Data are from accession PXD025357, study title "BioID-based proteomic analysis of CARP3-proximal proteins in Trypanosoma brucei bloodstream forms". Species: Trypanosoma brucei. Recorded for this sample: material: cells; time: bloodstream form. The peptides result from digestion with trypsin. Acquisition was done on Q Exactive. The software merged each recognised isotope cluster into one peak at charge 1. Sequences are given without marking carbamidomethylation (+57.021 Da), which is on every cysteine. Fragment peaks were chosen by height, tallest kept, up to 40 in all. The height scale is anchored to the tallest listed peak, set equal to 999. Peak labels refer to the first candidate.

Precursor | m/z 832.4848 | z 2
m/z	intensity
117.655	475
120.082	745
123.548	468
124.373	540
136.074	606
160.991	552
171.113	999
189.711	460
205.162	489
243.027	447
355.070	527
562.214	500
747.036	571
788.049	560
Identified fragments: 171.113 [b2 +AV]; 136.074 [immonium Y]
Top candidate: AVTYLEKLLASEAKK [possible, 60%]
Precursor neutral mass: 1662.955 Da